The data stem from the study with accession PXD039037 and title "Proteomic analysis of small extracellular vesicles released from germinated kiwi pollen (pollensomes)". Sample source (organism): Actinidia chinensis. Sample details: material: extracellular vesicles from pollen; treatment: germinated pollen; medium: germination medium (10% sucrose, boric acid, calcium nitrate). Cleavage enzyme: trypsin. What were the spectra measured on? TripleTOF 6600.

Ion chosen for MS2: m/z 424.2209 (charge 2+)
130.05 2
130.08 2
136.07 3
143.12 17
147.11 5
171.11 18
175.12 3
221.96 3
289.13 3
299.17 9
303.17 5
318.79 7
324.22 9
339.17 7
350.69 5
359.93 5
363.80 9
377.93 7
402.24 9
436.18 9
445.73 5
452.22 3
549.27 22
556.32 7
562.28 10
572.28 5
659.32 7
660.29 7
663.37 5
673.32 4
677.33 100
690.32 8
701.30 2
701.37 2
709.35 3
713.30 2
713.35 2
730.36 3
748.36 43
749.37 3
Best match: VAQLC[Carbamidomethyl]EK [confident, 99%]
Calculated mass: 846.4269 Da | Mass error: +0.4 ppm | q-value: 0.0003 | Order taken from the database: none
Interpreted peaks: y(1) 147.11, y(3) 436.18, y(4) 549.27, y(5) 677.33, y(5)²⁺ 339.17, y(6) 748.36, b(2) 171.11, b(3) 299.17, b(5) 572.28, y(5)-H2O 659.32, y(6)-H2O 730.36, a(2) 143.12